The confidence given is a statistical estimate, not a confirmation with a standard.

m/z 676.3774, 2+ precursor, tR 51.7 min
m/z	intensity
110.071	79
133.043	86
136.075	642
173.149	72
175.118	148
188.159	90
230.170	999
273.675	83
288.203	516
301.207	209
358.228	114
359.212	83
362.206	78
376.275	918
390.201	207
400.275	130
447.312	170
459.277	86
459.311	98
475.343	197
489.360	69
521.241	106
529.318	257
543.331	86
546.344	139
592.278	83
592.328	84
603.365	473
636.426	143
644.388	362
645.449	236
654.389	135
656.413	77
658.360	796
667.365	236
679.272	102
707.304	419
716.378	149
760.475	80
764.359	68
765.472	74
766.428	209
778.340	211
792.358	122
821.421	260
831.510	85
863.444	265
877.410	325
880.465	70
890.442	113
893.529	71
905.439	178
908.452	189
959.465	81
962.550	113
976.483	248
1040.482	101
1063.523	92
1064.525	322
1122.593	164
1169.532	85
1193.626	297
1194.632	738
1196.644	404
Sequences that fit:
* [+229.1629]-C[+57.0215]MADAVVK[+229.1629] (firm)
Calculated mass: 1350.7405 Da
Precursor mass error: -0.2 ppm
Bond coverage: 7 of 7
Protein's organism: Felis catus
Precursor neutral mass: 1350.740 Da
Residues whose order the peaks leave open: none
Explained peaks:
| m/z | ion |
|---|---|
| 230.170 | intact tag |
| 376.275 | y1 |
| 707.304 | b4 |
| 877.410 | b6 |
| 976.483 | b7 |
| 667.365 | prec-H2O++ |
| 645.449 | y4 |
| 778.340 | b5 |
| 390.201 | b1 |
| 475.343 | y2 |
| 962.550 | y7 |
| 521.241 | b2 |
| 133.043 | Imm-C(cam) |
| 831.510 | y6 |
| 592.278 | b3 |
| 760.475 | y5 |
| 362.206 | a1 |
Probably co-isolated: [+229.1629]-GATQEFIK[+229.1629] [z=2] - b2 358.228, b3 459.277, y2 489.360, y3 636.426, b5 716.378, y4 765.472, b6 863.444, y5 893.529

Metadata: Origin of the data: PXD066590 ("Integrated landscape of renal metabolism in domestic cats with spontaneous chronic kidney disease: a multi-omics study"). Taxonomy: Felis catus. Recorded for this sample: material: kidney cortex. Enzyme: trypsin. MS/MS acquired on Orbitrap Fusion Lumos.